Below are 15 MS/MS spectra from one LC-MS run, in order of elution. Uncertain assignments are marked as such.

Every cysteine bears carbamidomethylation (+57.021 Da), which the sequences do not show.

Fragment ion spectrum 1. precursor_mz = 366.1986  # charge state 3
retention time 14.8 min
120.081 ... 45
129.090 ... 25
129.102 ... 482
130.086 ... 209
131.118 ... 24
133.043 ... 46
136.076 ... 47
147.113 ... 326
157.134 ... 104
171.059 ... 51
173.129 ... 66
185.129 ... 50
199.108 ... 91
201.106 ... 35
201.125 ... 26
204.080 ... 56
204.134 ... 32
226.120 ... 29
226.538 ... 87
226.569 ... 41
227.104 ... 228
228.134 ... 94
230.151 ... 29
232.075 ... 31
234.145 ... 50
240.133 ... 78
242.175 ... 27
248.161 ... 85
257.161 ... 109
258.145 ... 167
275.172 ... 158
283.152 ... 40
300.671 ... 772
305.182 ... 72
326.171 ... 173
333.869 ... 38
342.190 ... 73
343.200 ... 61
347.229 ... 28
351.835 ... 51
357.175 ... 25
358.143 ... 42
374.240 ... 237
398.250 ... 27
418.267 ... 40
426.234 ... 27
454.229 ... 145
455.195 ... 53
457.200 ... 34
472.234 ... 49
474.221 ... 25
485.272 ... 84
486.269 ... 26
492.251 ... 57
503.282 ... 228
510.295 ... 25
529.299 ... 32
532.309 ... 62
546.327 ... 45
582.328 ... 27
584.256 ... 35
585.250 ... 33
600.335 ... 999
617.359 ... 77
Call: ICANKYVTK [90%]
Elemental formula: C48H81N13O14S
Order taken from the database: C2-K5
Peak identities:
129.10	y1-H2O
130.09	y1-NH3
133.04	immonium C(cam)
136.08	immonium Y
147.11	y1
230.15	y2-H2O
248.16	y2
347.23	y3
492.25	y8 2+
510.30	y4

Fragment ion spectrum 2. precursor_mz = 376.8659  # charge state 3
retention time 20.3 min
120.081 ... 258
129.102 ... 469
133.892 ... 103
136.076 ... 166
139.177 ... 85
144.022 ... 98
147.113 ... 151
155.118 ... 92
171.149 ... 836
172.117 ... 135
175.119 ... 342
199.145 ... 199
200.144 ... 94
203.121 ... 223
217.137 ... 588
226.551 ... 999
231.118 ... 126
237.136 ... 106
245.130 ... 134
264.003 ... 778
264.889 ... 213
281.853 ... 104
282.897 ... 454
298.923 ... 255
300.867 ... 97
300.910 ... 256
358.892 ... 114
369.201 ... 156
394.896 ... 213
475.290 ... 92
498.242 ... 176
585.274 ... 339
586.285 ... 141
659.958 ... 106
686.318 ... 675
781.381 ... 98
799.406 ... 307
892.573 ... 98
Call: VVMLTSEGHR [99%]
Elemental formula: C47H81N15O15S
Protein: NAD-binding protein (FOMPIDRAFT_139326, S8EUB9)
Order taken from the database: G8-H9
Peak identities:
171.15	a2
175.12	y1
199.15	b2
369.20	y3
498.24	y4
585.27	y5
686.32	y6
799.41	y7

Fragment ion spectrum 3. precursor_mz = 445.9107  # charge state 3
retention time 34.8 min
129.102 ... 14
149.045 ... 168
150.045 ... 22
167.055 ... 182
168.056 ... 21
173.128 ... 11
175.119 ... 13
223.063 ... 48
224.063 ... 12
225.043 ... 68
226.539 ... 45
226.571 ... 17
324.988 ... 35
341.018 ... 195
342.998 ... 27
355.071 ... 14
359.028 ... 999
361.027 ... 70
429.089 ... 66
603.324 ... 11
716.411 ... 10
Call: VASQPHLSPPFR [90%]
Elemental formula: C61H94N18O16
Protein: Cobalamin-independent methionine synthase MetE C-terminal/archaeal domain-containing protein (FOMPIDRAFT_1024052, S8FE31)
Order taken from the database: V1-H6, S8-F11
Peak identities:
175.12	y1
603.32	y5
716.41	y6

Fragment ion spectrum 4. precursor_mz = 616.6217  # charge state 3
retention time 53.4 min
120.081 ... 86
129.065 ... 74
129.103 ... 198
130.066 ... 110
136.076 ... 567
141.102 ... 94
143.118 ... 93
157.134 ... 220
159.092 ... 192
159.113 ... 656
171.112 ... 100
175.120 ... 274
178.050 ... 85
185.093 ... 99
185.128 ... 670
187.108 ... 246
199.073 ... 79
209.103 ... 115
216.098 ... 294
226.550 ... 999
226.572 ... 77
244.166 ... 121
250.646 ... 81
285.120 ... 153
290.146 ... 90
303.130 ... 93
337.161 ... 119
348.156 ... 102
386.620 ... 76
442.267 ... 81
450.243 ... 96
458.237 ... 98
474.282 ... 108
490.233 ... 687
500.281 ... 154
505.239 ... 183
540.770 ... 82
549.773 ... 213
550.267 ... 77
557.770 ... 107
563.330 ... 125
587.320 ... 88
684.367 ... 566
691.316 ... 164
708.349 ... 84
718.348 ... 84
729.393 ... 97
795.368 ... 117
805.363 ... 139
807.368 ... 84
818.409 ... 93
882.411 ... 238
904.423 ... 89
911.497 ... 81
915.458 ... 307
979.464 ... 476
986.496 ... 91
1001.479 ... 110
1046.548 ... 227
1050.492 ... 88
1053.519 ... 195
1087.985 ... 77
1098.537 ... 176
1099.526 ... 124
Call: AHQLIMEGYNWSQDR [99%]
Elemental formula: C80H118N24O25S
Order taken from the database: A1-H2, M6-Y9, S12-Q13
Peak identities:
136.08	immonium Y
159.09	immonium W
175.12	y1
209.10	b2
290.15	y2
337.16	b3
450.24	b4
505.24	y4
563.33	b5
691.32	y5
805.36	y6
Further peaks fit a co-eluting peptide: AAM[+15.9949]LGHTLQGGIPSPLDR, charge 3, m/z 617.32; its peaks: y4 500.28, y6 684.37, y9 911.50, b11 1053.52

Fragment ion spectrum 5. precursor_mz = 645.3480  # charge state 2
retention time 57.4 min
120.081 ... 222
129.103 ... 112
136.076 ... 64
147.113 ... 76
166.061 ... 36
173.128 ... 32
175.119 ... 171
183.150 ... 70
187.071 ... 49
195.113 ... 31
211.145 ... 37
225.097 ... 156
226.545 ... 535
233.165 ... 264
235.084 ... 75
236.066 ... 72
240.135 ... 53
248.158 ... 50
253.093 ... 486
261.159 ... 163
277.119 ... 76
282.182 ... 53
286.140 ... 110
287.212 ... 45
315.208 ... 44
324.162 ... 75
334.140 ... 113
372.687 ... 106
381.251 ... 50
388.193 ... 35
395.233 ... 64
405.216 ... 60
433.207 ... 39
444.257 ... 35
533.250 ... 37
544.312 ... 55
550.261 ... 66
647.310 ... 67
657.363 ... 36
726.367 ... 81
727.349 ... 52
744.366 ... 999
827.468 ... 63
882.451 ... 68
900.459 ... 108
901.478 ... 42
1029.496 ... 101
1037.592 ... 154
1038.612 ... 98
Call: DHPLAVYVFTK [99%]
Elemental formula: C62H92N14O16
Protein: Aldehyde dehydrogenase (FOMPIDRAFT_1055749, S8F429)
Order taken from the database: D1-H2, P3-L4, A5-V6, Y7-V8
Peak identities:
120.08	immonium F
129.10	y1-H2O
136.08	immonium Y
147.11	y1
225.10	a2
235.08	b2-H2O
248.16	y2
253.09	b2
282.18	PLA internal
381.25	PLAV internal
395.23	y3
544.31	PLAVY internal
657.36	y5
827.47	y7
1037.59	y9
Further peaks fit a co-eluting peptide: LFEGVPPPYDR, charge 2, m/z 645.33; its peaks: y1 175.12, b2 261.16, y4 550.26, y6 744.37, y8 900.46, y9 1029.50

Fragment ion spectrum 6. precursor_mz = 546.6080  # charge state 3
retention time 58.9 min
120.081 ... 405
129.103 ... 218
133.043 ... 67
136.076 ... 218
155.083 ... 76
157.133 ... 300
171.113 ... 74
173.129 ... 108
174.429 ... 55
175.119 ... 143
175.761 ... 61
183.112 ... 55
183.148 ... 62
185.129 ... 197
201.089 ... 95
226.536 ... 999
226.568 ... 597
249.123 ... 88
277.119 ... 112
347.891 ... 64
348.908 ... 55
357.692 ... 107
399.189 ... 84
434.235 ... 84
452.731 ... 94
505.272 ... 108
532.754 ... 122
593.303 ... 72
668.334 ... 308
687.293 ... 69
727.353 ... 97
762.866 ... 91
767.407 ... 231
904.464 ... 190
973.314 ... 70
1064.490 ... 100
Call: LAFELCHVYASATR [99%]
Elemental formula: C73H112N20O21S
Protein: Piwi domain-containing protein (FOMPIDRAFT_1111804, S8EIZ4)
Order taken from the database: F3-L5, S11-T13
Peak identities:
120.08	immonium F
133.04	immonium C(cam)
136.08	immonium Y
157.13	a2
175.12	y1
185.13	b2
249.12	FE-CO internal
277.12	FE internal
434.24	y4
452.73	y8 2+
505.27	y5
532.75	y9 2+
668.33	y6
727.35	y12 2+
762.87	y13 2+
767.41	y7
904.46	y8
1064.49	y9

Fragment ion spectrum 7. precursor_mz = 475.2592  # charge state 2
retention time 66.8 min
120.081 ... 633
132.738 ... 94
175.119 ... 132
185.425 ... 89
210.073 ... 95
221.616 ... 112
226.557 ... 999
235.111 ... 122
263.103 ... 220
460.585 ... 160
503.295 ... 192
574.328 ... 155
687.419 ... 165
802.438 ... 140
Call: FDLAGLTGR [99%]
Elemental formula: C42H68N12O13
Protein: Dipeptidase (FOMPIDRAFT_1025455, S8DYR7)
Order taken from the database: G5-G8
Peak identities:
120.08	immonium F
175.12	y1
235.11	a2
263.10	b2
503.30	y5
574.33	y6
687.42	y7
802.44	y8

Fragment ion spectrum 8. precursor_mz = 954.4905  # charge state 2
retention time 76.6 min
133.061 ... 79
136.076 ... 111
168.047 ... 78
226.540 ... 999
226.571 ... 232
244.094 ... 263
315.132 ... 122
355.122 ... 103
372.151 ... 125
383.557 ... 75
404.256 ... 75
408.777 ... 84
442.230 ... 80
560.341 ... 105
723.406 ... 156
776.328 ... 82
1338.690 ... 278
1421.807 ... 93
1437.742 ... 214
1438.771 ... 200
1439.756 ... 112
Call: DQAGVVDSSLNVYGVSGLK [90%]
Elemental formula: C82H134N22O30
Protein: Glucose-methanol-choline oxidoreductase N-terminal domain-containing protein (FOMPIDRAFT_1031171, S8E243)
Order taken from the database: D1-Q2, D7-V12, G14-V15, S16-K19
Peak identities:
136.08	immonium Y
244.09	b2
315.13	b3
355.12	b4-NH3
372.15	b4
404.26	y4
560.34	y6
723.41	y7
1338.69	y13
1437.74	y14

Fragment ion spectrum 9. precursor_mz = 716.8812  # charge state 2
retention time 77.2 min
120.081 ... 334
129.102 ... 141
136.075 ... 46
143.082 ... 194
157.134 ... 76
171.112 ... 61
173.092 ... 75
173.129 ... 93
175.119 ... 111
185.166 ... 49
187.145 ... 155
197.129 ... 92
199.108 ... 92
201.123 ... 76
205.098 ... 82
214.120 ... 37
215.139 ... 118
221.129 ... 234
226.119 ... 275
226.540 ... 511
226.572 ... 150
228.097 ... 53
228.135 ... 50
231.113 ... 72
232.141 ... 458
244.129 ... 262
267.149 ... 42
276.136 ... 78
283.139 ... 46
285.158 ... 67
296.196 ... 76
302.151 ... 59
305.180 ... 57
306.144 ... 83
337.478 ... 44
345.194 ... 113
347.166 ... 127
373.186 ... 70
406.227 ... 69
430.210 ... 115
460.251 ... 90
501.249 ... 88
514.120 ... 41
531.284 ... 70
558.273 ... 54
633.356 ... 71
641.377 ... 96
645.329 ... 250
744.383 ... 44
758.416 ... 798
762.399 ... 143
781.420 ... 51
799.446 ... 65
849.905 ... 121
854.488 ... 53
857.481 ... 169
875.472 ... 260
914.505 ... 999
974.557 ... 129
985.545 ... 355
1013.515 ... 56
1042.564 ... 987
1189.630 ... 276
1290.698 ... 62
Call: AATFGAGVLNALDGR [99%]
Elemental formula: C62H101N19O20
Order taken from the database: none
Peak identities:
120.08	immonium F
143.08	b2
173.09	AT internal
175.12	y1
205.10	FG internal
226.12	b3-H2O
228.14	LN internal
232.14	y2
244.13	b3
276.14	FGA internal
285.16	GAGV internal
306.14	TFG internal
347.17	y3
373.19	b4-H2O
430.21	b5-H2O
460.25	y4
501.25	b6-H2O
531.28	y5
558.27	b7-H2O
645.33	y6
758.42	y7
857.48	y8
914.51	y9
985.55	y10
1042.56	y11
1189.63	y12

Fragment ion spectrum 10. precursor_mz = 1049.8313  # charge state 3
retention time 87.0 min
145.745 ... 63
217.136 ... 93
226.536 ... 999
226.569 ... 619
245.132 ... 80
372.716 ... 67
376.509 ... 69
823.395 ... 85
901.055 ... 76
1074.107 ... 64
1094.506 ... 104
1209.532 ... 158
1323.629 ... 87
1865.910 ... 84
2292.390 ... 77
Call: MLTTFDGSDDAKPVYLAIDGDVYDVSPSR [60%]
Peak identities:
217.14	a2
245.13	b2
823.40	y7
1094.51	y10
1209.53	y11
1865.91	y17

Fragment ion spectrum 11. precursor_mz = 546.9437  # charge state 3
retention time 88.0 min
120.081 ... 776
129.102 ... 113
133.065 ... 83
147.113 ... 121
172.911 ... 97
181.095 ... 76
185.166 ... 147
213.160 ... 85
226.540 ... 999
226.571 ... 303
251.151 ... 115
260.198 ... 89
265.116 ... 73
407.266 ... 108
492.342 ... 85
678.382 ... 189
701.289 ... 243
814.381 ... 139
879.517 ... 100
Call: GDLHYDIFGDVFLK [90%]
Elemental formula: C78H111N17O22
Order taken from the database: G1-D6, G9-V11
Peak identities:
120.08	immonium F
129.10	y1-H2O
147.11	y1
251.15	LH internal
260.20	y2
407.27	y3
678.38	y6
701.29	b6
814.38	b7

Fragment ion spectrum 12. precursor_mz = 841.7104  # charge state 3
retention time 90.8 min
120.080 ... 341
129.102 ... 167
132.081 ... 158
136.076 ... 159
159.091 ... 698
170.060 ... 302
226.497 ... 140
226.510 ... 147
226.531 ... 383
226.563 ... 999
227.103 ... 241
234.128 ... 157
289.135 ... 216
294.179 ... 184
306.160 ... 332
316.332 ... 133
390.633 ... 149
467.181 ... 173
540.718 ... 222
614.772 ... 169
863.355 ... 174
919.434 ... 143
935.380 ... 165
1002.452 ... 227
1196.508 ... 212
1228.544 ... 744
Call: WFDSNYHFVVPEFSEETDFK [60%]
Peak identities:
120.08	immonium F
129.10	y1-H2O
136.08	immonium Y
159.09	immonium W
227.10	PE internal
294.18	y2
306.16	a2
467.18	b7-NH3 2+
540.72	b8-NH3 2+
614.77	y10 2+
1002.45	y8
1196.51	b9
1228.54	y10

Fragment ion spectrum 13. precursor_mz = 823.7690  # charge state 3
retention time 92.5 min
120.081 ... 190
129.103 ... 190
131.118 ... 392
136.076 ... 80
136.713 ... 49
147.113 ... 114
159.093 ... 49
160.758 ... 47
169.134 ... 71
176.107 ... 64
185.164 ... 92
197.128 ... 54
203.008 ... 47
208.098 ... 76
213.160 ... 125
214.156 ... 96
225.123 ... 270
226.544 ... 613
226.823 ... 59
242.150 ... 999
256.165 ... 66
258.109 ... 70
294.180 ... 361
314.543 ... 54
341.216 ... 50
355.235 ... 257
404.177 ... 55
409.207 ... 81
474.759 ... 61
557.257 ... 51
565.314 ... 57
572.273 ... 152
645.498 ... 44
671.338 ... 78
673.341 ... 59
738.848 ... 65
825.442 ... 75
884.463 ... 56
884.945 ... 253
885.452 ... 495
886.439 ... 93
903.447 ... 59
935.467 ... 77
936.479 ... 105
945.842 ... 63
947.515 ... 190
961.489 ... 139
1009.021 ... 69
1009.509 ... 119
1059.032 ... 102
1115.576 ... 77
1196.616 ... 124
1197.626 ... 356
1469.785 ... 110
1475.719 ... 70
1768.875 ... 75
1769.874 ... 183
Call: LQLVFTPSDGSKPSILDVYDFK [90%]
Elemental formula: C115H177N25O35
Protein: Isocitrate dehydrogenase [NADP] (FOMPIDRAFT_1022528, S8EIW0)
Order taken from the database: L1-Q2, V4-K12, P13-D17
Peak identities:
120.08	immonium F
129.10	y1-H2O
136.08	immonium Y
147.11	y1
214.16	a2
225.12	b2-NH3
242.15	b2
294.18	y2
341.22	QLV internal
355.24	b3
409.21	y3
572.27	y4
671.34	y5
1196.62	y10

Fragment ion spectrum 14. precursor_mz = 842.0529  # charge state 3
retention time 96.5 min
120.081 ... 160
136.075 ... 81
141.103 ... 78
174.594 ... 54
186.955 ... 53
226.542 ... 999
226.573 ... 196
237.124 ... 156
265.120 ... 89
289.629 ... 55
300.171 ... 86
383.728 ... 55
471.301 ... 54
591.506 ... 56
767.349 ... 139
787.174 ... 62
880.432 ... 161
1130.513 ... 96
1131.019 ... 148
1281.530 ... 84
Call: TYMEELREYTNDVLYENWR [60%]
Peak identities:
136.08	immonium Y
237.12	a2
265.12	b2
767.35	y5
880.43	y6
1130.51	y17 2+
1131.02	y17 2+ 13C

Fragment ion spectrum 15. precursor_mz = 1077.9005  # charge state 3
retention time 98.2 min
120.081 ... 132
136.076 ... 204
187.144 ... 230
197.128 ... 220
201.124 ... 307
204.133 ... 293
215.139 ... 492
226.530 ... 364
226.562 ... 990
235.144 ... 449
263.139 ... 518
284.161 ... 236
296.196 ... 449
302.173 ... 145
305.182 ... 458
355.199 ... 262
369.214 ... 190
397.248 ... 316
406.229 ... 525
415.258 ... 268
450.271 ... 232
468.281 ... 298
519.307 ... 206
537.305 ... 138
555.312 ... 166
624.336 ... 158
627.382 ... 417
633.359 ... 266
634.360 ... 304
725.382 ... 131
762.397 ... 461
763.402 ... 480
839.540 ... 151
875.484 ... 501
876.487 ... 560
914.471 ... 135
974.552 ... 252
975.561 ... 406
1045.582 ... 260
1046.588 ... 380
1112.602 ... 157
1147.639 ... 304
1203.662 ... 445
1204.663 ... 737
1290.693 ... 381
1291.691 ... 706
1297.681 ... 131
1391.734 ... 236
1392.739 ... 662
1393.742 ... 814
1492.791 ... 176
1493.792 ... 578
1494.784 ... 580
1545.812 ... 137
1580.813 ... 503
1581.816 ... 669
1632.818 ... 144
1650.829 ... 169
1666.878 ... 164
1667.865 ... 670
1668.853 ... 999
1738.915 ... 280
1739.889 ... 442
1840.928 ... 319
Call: YVLFDNGSLDEATAALNQGADKVVLPLAQAK [60%]
Peak identities:
120.08	immonium F
136.08	immonium Y
201.12	y2-NH3
235.14	a2
263.14	b2
627.38	y6
839.54	y8
1045.58	y21-H2O 2+
1203.66	y24-NH3 2+
1297.68	y26 2+
Further peaks fit a co-eluting peptide: LTVTASSTTSGTAVIENLTTGK, charge 2, m/z 1076.57; its peaks: y2 204.13, b2 215.14, y3 305.18, y4 406.23, b4 415.26, y6 633.36, y7 762.40, y8 875.48, y9 974.55, y13 1290.69, y14 1391.73, y15 1492.79

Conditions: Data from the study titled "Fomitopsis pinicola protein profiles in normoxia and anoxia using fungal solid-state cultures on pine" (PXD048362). Source species: Fomitopsis pinicola. enzyme=trypsin. For these measurements the instrument was Orbitrap Exploris 480.